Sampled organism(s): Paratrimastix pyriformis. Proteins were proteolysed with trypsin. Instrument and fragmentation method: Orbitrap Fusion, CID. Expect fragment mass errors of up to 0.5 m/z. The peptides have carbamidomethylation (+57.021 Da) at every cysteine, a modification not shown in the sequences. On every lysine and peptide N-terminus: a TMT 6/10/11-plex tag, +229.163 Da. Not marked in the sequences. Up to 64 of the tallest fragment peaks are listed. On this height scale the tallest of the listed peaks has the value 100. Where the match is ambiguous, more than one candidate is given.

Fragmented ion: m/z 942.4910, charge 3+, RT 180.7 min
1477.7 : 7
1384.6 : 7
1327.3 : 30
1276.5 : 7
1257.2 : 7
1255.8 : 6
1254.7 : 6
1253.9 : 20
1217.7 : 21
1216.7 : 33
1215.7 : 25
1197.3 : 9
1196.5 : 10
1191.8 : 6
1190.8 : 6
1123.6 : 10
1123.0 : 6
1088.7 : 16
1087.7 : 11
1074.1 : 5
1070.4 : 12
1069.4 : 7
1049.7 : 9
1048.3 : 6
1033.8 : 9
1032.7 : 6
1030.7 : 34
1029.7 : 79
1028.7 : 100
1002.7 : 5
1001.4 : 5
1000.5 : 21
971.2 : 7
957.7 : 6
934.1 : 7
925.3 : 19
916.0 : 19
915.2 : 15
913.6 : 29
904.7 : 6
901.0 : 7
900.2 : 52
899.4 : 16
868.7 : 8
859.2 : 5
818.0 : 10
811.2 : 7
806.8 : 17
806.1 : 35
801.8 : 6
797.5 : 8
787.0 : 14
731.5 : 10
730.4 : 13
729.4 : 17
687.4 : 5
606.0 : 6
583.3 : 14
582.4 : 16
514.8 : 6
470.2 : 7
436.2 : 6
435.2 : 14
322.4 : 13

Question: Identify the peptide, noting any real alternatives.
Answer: {"QDTLLDIPEDQIQSGDVFFLFR": "confident"}

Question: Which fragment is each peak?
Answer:
- y2, 322.4
- y3, 435.2
- y4, 582.4
- y5, 729.4
- y8, 1000.5
- y9, 1087.7
- y10, 1215.7
- y15^2, 899.4
- y18^2, 1070.4
- b4, 687.4
- b7, 1028.7
- b12^2, 806.1
- b14^2, 913.6
- b19^2, 1196.5
- b14-18^2, 904.7
- y3 M+1, 436.2
- y8 M+1, 1001.4
- b7 M+1, 1029.7

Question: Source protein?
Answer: Inositol-1 (PAPYR_5079, A0ABQ8UIH2), residues 216 to 237.

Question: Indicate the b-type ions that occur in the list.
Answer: b4, b7, b12, b14 and b19.

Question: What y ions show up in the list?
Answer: y2, y3, y4, y5, y8, y9, y10, y15 and y18.